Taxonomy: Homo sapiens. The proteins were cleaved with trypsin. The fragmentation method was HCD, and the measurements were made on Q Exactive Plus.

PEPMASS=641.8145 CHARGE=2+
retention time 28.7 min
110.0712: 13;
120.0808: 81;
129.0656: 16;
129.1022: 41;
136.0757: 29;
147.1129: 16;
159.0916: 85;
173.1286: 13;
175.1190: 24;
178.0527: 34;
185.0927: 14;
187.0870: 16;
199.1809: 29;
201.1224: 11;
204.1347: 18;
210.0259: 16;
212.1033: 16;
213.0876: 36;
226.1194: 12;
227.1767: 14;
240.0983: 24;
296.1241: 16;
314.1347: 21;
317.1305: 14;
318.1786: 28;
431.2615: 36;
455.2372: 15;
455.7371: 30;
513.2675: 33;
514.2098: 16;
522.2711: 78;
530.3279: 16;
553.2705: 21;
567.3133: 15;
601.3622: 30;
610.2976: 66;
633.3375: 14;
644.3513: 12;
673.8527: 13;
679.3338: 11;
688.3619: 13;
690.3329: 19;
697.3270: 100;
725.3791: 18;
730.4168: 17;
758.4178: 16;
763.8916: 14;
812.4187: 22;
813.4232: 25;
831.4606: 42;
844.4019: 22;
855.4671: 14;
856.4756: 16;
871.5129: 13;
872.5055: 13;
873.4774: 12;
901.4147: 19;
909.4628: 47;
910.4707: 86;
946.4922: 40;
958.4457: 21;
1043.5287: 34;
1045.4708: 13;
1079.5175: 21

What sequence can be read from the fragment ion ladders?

The precursor is at m/z 641.8145, its charge is 2+, and its neutral mass is 1281.614 Da.

With water plus a proton (19.018) as the starting point, the y ladder from the C-terminus reads:
y1 147.1129: +128.0951 = K
y2 204.1347: +57.0218 = G
y3 318.1786: +114.0439 = N
y4 431.2615: +113.0829 = L/I
y5 530.3279: +99.0664 = V
y6 601.3622: +71.0343 = A
y7 730.4168: +129.0546 = E
y8 831.4606: +101.0438 = T
y9 946.4922: +115.0316 = D
y10 1043.5287: +97.0365 = P
Last y ion to whole peptide (MH+): 239.09 = a gap of unknown composition

In the b series, reading runs from the N-terminus and begins at a proton (1.007):
b(n) 240.0983: +239.0910 = a gap of unknown composition
b(n) 1079.5175: +839.4192 = a gap of unknown composition
From the last b ion to the whole peptide (MH+, less water): 185.09 = a gap consistent with A + N, or G + Q

Sequence with mass gaps: [239.0910]PDTEAVLNGK. L is written for L/I.

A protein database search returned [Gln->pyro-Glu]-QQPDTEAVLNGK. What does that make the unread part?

The gap of 239.0910 is [Gln->pyro-Glu]-QQ, calculated 239.091.
Calculated mass 1281.620 Da; observed 1281.614 Da.

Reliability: very strong
Assignments:
129.1022 → y1-H2O
147.1129 → y1
204.1347 → y2
212.1033 → a2
240.0983 → b2
296.1241 → PDT-H2O internal
314.1347 → PDT internal
318.1786 → y3
431.2615 → y4
513.2675 → y10-H2O++
522.2711 → y10++
530.3279 → y5
601.3622 → y6
730.4168 → y7
831.4606 → y8
946.4922 → y9
1043.5287 → y10
1079.5175 → b10